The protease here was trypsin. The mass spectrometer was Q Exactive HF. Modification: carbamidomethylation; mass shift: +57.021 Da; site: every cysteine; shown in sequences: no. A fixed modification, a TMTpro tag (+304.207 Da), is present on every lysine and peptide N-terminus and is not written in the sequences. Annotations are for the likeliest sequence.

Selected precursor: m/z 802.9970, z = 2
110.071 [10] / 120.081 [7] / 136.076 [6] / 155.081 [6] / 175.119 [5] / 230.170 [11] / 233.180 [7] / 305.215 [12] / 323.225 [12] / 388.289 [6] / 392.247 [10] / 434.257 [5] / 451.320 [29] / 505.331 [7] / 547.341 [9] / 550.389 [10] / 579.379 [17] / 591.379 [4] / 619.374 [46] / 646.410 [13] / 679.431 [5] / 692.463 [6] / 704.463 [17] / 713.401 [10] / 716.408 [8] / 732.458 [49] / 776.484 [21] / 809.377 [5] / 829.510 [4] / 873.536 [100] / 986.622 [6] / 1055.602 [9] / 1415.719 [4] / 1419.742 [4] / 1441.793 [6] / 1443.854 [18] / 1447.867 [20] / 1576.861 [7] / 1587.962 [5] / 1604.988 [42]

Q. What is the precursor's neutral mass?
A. Using (m/z − 1.00728) × 2, the mass is 1603.979 Da.

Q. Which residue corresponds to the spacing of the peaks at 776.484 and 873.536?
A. gap=97.052; residue=proline (P); residue mass=97.053

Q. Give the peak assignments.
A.
- 451.320: y1 +K
- 550.389: y2 +V
- 679.431: y3 +E
- 776.484: y4 +P
- 873.536: y5 +P
- 986.622: y6 +L
- 392.247: b1 +S
- 505.331: b2 +L
- 619.374: b3 +N
- 732.458: b4 +L
- 829.510: b5 +P
- 1055.602: b7 +PE
- 591.379: a3
- 704.463: a4
- 1604.988: prec
- 305.215: intact tag

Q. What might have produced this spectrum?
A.
1. SLNLPPEVK (confidence 0.99)